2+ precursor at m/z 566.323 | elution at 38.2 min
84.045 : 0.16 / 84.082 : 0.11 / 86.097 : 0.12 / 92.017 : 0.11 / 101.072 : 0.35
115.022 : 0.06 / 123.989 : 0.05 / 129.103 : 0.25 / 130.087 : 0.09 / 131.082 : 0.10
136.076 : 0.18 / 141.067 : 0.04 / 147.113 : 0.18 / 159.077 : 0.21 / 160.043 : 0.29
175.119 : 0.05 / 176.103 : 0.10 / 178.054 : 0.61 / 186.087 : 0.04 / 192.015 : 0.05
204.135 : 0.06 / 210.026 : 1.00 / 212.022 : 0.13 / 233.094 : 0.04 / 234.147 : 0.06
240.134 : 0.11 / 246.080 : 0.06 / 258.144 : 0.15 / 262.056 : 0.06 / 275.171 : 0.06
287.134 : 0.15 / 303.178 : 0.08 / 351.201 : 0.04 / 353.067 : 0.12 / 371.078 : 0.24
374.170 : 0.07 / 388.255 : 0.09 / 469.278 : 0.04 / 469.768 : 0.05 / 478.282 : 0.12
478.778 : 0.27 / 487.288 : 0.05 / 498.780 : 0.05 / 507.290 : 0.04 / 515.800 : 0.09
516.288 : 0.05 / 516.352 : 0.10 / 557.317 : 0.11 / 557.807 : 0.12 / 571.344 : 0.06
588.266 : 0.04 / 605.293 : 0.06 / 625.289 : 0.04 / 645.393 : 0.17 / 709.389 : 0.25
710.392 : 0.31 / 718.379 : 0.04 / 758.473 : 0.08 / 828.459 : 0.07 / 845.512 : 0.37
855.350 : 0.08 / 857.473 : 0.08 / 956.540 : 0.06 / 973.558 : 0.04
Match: TGQSIEKIQK (very high, 99%)
Modifications: none
Calculated mass: 1130.6295 Da
Matched intensity: 45%
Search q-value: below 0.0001
Protein match: ATP-dependent Clp protease proteolytic subunit (clpP, P63785)
Location: 158-167
Observed mass: 1130.631 Da
Peak identities:
84.045 : 0.16 "immonium E-H2O" / 84.082 : 0.11 "immonium K-NH3" / 86.097 : 0.12 "immonium L/I" / 92.017 : 0.11 "unassigned" / 101.072 : 0.35 "immonium Q"
115.022 : 0.06 "unassigned" / 123.989 : 0.05 "unassigned" / 129.103 : 0.25 "y1-H2O+" / 130.087 : 0.09 "y1-NH3+" / 131.082 : 0.10 "a2+"
136.076 : 0.18 "unassigned" / 141.067 : 0.04 "b2-H2O+" / 147.113 : 0.18 "y1+" / 159.077 : 0.21 "b2+" / 160.043 : 0.29 "unassigned"
175.119 : 0.05 "unassigned" / 176.103 : 0.10 "unassigned" / 178.054 : 0.61 "unassigned" / 186.087 : 0.04 "unassigned" / 192.015 : 0.05 "unassigned"
204.135 : 0.06 "unassigned" / 210.026 : 1.00 "unassigned" / 212.022 : 0.13 "unassigned" / 233.094 : 0.04 "unassigned" / 234.147 : 0.06 "unassigned"
240.134 : 0.11 "unassigned" / 246.080 : 0.06 "unassigned" / 258.144 : 0.15 "y2-NH3+" / 262.056 : 0.06 "unassigned" / 275.171 : 0.06 "y2+"
287.134 : 0.15 "b3+" / 303.178 : 0.08 "unassigned" / 351.201 : 0.04 "unassigned" / 353.067 : 0.12 "unassigned" / 371.078 : 0.24 "unassigned"
374.170 : 0.07 "b4+" / 388.255 : 0.09 "y3+" / 469.278 : 0.04 "unassigned" / 469.768 : 0.05 "unassigned" / 478.282 : 0.12 "y8-H2O++"
478.778 : 0.27 "y8-NH3++" / 487.288 : 0.05 "y8++" / 498.780 : 0.05 "unassigned" / 507.290 : 0.04 "y9-NH3++" / 515.800 : 0.09 "y9++"
516.288 : 0.05 "unassigned" / 516.352 : 0.10 "y4+" / 557.317 : 0.11 "p-H2O++" / 557.807 : 0.12 "p-NH3++" / 571.344 : 0.06 "unassigned"
588.266 : 0.04 "unassigned" / 605.293 : 0.06 "unassigned" / 625.289 : 0.04 "unassigned" / 645.393 : 0.17 "y5+" / 709.389 : 0.25 "unassigned"
710.392 : 0.31 "unassigned" / 718.379 : 0.04 "unassigned" / 758.473 : 0.08 "y6+" / 828.459 : 0.07 "unassigned" / 845.512 : 0.37 "y7+"
855.350 : 0.08 "unassigned" / 857.473 : 0.08 "b8+" / 956.540 : 0.06 "y8-NH3+" / 973.558 : 0.04 "y8+"

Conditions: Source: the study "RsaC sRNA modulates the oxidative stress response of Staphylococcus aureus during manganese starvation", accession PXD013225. Taxonomy: Staphylococcus aureus. Sample details: material: cytoplasmic proteins; method: label-free nanoLC-MS/MS. Proteolytic enzyme: trypsin.